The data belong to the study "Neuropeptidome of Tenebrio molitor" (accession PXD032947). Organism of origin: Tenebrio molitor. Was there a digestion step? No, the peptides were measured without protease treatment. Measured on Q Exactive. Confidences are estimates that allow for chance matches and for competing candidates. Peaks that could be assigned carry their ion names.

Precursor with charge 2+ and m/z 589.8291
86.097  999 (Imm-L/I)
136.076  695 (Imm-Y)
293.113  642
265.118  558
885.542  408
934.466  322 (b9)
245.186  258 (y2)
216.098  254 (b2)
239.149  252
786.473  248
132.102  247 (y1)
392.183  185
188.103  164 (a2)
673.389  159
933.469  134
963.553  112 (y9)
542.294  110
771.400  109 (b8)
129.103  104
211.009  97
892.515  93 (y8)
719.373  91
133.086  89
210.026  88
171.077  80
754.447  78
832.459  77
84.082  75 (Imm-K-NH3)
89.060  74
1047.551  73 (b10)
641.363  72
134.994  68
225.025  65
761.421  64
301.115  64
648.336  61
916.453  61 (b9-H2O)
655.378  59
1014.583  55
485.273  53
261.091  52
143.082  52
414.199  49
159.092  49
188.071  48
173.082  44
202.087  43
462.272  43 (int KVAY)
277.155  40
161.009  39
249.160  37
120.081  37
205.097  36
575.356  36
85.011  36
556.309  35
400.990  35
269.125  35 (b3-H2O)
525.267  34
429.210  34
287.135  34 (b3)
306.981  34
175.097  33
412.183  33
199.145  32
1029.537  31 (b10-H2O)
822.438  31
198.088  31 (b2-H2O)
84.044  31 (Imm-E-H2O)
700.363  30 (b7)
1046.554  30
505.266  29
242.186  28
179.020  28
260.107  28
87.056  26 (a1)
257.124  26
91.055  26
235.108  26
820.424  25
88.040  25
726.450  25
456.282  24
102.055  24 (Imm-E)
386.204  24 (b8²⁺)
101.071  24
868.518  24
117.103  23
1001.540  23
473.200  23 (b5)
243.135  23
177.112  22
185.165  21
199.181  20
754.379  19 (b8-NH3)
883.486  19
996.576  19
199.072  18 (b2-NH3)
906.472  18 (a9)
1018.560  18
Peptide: NTAGEKVAYLL (high, 99%)
PTMs: none
Formula: C53H87N13O17
Explained intensity: 41%
Protein: N-acyl-aliphatic-L-amino acid amidohydrolase (GEV33_014350, A0A8J6H5G1)
Species: Tenebrio molitor
Measured neutral mass: 1177.644 Da
Order not shown by the fragments: N1-T2, G4-E5, K6-V7